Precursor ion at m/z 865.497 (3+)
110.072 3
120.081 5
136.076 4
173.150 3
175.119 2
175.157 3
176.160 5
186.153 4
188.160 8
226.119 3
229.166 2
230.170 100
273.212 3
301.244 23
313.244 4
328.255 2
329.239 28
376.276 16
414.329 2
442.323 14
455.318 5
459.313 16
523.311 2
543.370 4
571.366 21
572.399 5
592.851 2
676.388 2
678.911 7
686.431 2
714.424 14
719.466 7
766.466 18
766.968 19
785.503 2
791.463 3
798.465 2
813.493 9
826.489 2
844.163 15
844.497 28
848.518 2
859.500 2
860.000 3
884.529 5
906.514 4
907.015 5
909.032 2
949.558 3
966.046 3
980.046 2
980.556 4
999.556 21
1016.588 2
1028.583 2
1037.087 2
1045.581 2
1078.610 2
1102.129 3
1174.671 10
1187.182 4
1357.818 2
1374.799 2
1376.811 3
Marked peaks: y1+ +K[+229.1629] (376.276) | y2+ +M[+15.9949] (523.311) | y9++ (798.465) | b1+ +[+229.1629]-V (329.239) | b2+ +L (442.323) | b3+ +E (571.366) | b4+ +E[+14.0157] (714.424) | b5+ +V (813.493) | b6+ +A (884.529) | b7+ +D (999.556) | b8++ +K[+229.1629] (678.911) | b10++ +PQ (791.463) | b12++ +TE (906.514) | b13++ +F (980.046) | y2-CH4SO+ (459.313) | y3-CH4SO+ (572.399) | y4-CH4SO+ (719.466) | y6-CH4SO+ (949.558) | y8-CH4SO+ (1174.671) | y9-CH4SO++ (766.466) | a1+ (301.244) | a2+ (414.329) | a3+ (543.370) | a4+ (686.431) | a5+ (785.503) | p-CH4SO+++ (844.163) | p-H2O+++ (859.500) | immonium F (120.081) | cleaved tag (230.170) | y9-CH4SO++ 13C (766.968) | p-CH4SO+++ 13C (844.497) | b12++ 13C (907.015) | b13++ 13C (980.556)
Top hit: [+229.1629]-VLEE[+14.0157]VADK[+229.1629]PQTEFLM[+15.9949]K[+229.1629] (0.90)
Modified residues: a TMT 6/10/11-plex tag on the N-terminus, methylation on E4, a TMT 6/10/11-plex tag on K8, oxidation on M15 and a TMT 6/10/11-plex tag on K16
Monoisotopic mass: 2593.4646 Da
Explained intensity: 82%
Protein: Tripartite motif-containing protein 72 (Trim72, Q1XH17)
Species: Mus musculus
Precursor neutral mass: 2593.469 Da
Stretches of unproven order: P9-Q10, T11-E12

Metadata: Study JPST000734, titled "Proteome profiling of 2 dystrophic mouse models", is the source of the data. The specimen is from Mus musculus. Experimental condition: strain: C57BL/6 background; material: tibialis anterior muscle; health: mixed: healthy and Duchenne muscular dystrophy models; time: 16 weeks of age; multiplexed genotypes: wild type, mdx, mdx52 (3 mice each); fraction: IEF fraction 61. Proteins were cut into peptides with trypsin. The spectra come from Q Exactive, and fragmentation was by HCD.